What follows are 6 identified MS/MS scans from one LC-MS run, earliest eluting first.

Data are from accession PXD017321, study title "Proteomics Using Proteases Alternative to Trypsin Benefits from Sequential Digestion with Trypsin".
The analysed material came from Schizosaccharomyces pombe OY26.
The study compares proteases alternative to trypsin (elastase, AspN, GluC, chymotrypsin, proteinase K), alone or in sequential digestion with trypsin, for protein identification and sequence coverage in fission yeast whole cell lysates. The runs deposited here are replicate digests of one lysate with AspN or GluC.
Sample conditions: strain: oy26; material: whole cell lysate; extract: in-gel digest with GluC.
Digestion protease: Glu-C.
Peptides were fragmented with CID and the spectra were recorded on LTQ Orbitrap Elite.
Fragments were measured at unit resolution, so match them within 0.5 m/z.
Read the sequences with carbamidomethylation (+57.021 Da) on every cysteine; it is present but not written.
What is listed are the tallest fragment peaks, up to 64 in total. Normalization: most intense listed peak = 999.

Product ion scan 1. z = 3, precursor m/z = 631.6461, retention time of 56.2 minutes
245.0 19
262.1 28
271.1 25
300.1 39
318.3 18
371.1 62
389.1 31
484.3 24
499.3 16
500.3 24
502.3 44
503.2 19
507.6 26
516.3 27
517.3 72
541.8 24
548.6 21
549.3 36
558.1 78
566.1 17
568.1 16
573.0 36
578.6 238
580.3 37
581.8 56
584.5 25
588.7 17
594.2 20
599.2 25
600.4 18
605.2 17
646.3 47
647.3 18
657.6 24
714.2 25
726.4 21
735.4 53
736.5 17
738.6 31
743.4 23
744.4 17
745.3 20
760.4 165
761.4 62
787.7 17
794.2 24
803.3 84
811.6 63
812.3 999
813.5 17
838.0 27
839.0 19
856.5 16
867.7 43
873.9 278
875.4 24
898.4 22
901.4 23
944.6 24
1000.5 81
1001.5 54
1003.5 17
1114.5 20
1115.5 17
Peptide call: AAQPVLKASEYDGDKTAE
Confidence: 0.99
Matched intensity: 50%; Bonds covered: 6 of 17; Protein: Dynein light chain Tctex-type (dlc1, Q9UTS6); Taxon: Schizosaccharomyces pombe
Labelled peaks: 271.1 (b3) | 578.6 (y16-H2O(3+)) | 580.3 (b6) | 735.4 (y7) | 736.5 (y7 iso1) | 803.3 (y15-H2O(2+) or y15-NH3(2+)) | 812.3 (y15(2+)) | 838.0 (b16(2+)) | 873.9 (b17(2+)) | 898.4 (y8)

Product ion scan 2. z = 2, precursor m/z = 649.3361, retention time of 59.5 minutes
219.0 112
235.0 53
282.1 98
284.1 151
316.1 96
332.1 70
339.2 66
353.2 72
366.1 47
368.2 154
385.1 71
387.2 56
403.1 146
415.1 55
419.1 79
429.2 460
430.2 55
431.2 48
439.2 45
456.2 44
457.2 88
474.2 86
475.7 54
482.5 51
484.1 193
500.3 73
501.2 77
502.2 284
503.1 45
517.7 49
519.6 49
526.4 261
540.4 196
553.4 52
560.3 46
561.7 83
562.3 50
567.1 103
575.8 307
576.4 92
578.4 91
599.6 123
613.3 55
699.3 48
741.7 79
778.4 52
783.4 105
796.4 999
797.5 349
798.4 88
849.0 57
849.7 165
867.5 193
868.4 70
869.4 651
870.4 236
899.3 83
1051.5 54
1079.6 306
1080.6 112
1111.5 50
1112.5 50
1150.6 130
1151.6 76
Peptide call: VSDEAPKAAPLAE
Confidence: 0.99
Matched intensity: 65%; Bonds covered: 8 of 12; Protein: Coronin-like protein crn1 (crn1, O13923); Taxon: Schizosaccharomyces pombe
Labelled peaks: 219.0 (y2) | 284.1 (b3-H2O) | 332.1 (y3) | 403.1 (a4) | 429.2 (y4) | 430.2 (y4 iso1) | 431.2 (b4) | 474.2 (a5) | 484.1 (b5-H2O) | 500.3 (y5) | 502.2 (b5) | 503.1 (b5 iso1) | 540.4 (b11(2+)) | 575.8 (b12(2+)) | 778.4 (y8-H2O) | 796.4 (y8) | 797.5 (y8 iso1) | 867.5 (y9) | 868.4 (y9 iso1) | 869.4 (b9) | 870.4 (b9 iso1) | 1079.6 (b11) | 1080.6 (b11 iso1) | 1111.5 (y11) | 1150.6 (b12) | 1151.6 (b12 iso1)

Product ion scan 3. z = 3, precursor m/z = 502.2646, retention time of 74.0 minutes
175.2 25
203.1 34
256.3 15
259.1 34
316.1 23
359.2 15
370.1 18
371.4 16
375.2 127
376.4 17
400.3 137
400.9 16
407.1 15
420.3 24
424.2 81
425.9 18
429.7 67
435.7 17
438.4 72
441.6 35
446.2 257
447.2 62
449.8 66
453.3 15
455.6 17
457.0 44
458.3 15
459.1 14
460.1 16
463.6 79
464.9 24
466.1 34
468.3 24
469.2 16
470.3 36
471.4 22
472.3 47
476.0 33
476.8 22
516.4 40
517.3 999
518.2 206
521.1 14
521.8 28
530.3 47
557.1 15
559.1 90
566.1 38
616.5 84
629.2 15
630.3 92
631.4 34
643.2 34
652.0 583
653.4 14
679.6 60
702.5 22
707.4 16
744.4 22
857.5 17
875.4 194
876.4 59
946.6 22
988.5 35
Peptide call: TTADLKNMIAAARE
Confidence: 0.99
Matched intensity: 67%; Bonds covered: 9 of 13; Protein: Probable 5-methyltetrahydropteroyltriglutamate--homocysteine methyltransferase (met26, Q9UT19); Taxon: Schizosaccharomyces pombe
Labelled peaks: 203.1 (b2) | 259.1 (y5(2+)) | 375.2 (y3) | 446.2 (y4) | 447.2 (y4 iso1) | 517.3 (y5) | 518.2 (y5 iso1) | 530.3 (b10(2+)) | 559.1 (y10(2+)) | 616.5 (y11(2+)) | 630.3 (y6 or b6) | 652.0 (y12(2+)) | 679.6 (b13(2+)) | 702.5 (y13(2+)) | 744.4 (b7) | 875.4 (y8 or b8) | 988.5 (b9)

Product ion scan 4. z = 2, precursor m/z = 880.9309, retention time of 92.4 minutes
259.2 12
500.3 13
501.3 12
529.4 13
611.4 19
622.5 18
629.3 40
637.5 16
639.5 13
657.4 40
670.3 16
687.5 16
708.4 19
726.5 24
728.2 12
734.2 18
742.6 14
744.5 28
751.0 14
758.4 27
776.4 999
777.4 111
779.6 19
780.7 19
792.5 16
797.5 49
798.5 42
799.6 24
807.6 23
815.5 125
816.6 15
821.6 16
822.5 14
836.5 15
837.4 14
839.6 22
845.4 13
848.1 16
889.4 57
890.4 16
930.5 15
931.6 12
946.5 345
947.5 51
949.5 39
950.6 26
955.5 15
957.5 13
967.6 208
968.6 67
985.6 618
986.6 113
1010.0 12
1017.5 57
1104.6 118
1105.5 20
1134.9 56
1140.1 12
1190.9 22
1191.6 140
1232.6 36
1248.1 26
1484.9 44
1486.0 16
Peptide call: LQSSLQSAGLPSDSIEE
Confidence: 0.90
Matched intensity: 77%; Bonds covered: 7 of 16; Protein: Probable nucleolar GTP-binding protein 1 (nog1, O94659); Taxon: Schizosaccharomyces pombe
Labelled peaks: 629.3 (a6) | 657.4 (b6) | 726.5 (b7-H2O) | 744.5 (b7) | 758.4 (y7-H2O) | 776.4 (y7) | 777.4 (y7 iso1) | 797.5 (b8-H2O) | 815.5 (b8) | 816.6 (b8 iso1) | 889.4 (y8) | 890.4 (y8 iso1) | 946.5 (y9) | 947.5 (y9 iso1) | 967.6 (b10-H2O) | 985.6 (b10) | 986.6 (b10 iso1) | 1017.5 (y10) | 1104.6 (y11) | 1105.5 (y11 iso1) | 1232.6 (y12) | 1484.9 (b15) | 1486.0 (b15 iso1)

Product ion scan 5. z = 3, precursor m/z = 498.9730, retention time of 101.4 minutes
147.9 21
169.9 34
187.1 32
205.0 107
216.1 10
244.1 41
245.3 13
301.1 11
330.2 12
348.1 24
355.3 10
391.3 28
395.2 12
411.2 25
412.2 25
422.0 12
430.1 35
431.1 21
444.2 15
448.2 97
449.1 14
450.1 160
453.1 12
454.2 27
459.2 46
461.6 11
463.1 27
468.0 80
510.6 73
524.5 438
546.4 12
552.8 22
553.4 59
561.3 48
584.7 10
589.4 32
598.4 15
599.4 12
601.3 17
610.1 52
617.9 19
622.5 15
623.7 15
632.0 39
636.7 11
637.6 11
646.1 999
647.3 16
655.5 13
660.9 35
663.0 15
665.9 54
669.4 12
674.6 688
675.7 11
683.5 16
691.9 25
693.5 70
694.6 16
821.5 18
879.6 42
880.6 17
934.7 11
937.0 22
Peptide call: LGLKPLAKIIGWGE
Confidence: 0.99
Matched intensity: 71%; Bonds covered: 7 of 13; Protein: Acetyl-CoA acetyltransferase (erg10, Q9UQW6); Taxon: Schizosaccharomyces pombe
Labelled peaks: 205.0 (y2) | 391.3 (y3) | 412.2 (b4) | 430.1 (y4-H2O) | 448.2 (y4) | 449.1 (y4 iso1) | 450.1 (b13(3+)) | 468.0 (b9(2+)) | 524.5 (b10(2+)) | 561.3 (y5) | 646.1 (b12(2+)) | 674.6 (b13(2+)) | 693.5 (b7) | 694.6 (b7 iso1)

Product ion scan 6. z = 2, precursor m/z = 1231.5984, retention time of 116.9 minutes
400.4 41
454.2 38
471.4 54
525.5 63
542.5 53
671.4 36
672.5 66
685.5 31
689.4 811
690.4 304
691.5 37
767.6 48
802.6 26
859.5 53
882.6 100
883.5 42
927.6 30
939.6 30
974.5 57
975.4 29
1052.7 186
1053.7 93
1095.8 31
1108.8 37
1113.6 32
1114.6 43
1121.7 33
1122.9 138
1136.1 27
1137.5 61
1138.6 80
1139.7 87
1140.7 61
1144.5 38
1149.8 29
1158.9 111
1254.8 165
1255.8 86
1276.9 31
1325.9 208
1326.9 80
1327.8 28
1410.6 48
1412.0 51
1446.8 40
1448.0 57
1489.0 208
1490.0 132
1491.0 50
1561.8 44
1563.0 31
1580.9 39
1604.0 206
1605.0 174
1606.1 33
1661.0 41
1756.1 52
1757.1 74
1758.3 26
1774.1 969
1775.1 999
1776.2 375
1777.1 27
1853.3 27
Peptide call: LVDGLLRDGLSDAYDGLPMGNAAE
Confidence: 0.99
Matched intensity: 77%; Bonds covered: 11 of 23; Protein: Acetyl-CoA acetyltransferase (erg10, Q9UQW6); Taxon: Schizosaccharomyces pombe
Labelled peaks: 671.4 (y7-H2O) | 689.4 (y7) | 690.4 (y7 iso1) | 767.6 (b7) | 859.5 (y9) | 882.6 (b8) | 883.5 (b8 iso1) | 939.6 (b9) | 974.5 (y10) | 975.4 (y10 iso1) | 1052.7 (b10) | 1053.7 (b10 iso1) | 1121.7 (b11-H2O) | 1122.9 (b22(2+) or b11-NH3) | 1137.5 (y11) | 1139.7 (b11) | 1140.7 (b11 iso1) | 1254.8 (b12) | 1255.8 (b12 iso1) | 1325.9 (b13) | 1326.9 (b13 iso1) | 1410.6 (y14) | 1489.0 (b14) | 1490.0 (b14 iso1) | 1580.9 (y16) | 1604.0 (b15) | 1605.0 (b15 iso1) | 1661.0 (b16) | 1756.1 (b17-H2O) | 1757.1 (b17-NH3) | 1758.3 (b17-NH3 iso1) | 1774.1 (b17) | 1775.1 (b17 iso1)